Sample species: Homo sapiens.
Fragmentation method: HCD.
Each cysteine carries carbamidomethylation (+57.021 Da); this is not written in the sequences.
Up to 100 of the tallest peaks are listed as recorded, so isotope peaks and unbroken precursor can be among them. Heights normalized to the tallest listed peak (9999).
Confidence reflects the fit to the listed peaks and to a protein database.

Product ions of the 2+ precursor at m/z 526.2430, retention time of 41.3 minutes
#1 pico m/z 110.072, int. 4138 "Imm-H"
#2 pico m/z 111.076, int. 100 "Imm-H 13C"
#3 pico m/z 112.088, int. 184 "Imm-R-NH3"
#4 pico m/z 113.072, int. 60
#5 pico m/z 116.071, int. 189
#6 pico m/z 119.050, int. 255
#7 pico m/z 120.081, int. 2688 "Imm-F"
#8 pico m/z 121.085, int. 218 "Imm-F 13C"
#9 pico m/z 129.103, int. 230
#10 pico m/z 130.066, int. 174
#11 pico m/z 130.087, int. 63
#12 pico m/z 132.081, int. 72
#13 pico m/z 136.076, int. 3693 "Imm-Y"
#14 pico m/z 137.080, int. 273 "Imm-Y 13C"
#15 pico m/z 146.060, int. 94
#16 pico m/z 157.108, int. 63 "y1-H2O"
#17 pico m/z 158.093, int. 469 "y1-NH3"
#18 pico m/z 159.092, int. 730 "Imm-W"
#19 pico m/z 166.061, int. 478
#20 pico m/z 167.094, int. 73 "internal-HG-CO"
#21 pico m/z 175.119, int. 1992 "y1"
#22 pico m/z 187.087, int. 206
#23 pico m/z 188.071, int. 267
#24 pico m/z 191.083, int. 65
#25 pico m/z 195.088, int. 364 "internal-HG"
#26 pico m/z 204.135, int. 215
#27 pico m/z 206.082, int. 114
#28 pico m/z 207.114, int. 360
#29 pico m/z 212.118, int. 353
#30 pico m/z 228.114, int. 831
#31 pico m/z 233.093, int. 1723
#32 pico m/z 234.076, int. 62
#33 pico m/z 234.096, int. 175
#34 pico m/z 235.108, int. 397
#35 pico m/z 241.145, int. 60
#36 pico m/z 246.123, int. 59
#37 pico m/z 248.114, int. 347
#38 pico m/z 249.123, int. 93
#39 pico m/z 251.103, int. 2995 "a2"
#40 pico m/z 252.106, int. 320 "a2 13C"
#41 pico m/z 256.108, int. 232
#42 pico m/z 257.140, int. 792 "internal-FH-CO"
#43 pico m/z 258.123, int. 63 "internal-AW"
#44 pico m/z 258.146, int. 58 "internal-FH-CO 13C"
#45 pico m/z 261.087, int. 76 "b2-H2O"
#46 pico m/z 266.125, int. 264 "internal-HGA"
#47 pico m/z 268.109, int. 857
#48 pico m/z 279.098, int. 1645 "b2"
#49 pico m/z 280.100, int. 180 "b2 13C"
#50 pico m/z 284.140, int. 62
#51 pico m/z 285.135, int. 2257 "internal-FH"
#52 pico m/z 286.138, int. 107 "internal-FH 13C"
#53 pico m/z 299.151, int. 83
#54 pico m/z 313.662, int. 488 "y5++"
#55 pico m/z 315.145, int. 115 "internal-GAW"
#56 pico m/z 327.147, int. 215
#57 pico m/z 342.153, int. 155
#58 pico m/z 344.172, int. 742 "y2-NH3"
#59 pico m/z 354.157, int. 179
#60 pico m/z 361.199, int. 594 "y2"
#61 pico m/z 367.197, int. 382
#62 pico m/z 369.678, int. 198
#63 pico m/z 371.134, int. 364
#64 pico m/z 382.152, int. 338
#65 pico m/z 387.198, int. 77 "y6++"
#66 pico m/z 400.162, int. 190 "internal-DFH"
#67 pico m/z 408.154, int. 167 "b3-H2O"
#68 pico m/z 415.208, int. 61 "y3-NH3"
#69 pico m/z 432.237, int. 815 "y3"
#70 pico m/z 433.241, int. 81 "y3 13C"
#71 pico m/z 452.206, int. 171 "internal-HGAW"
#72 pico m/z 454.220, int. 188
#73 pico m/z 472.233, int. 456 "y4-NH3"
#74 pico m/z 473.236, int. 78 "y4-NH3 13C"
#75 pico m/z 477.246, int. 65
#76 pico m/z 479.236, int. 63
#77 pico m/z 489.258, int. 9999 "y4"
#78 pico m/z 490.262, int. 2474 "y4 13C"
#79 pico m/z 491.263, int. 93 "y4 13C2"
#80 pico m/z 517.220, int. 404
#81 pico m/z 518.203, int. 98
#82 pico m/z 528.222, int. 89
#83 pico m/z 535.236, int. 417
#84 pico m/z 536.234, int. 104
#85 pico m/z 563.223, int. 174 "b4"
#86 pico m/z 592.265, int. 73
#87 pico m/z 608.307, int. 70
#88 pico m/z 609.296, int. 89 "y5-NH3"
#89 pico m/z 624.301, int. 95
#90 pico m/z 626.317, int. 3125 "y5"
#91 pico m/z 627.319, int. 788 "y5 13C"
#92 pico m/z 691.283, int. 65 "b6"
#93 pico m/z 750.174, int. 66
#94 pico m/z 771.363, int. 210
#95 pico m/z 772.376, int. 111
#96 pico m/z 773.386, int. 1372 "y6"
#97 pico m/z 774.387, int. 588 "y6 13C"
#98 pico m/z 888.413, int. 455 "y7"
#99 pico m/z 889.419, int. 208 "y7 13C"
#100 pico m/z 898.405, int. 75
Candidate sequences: {"YDFHGAWR": "near certain"}
Monoisotopic mass: 1050.4672 Da
Backbone bonds with an ion: 7 of 7
From protein: Chitinase-3-like protein 1 (CHI3L1, P36222)
Residues the ladder does not order: none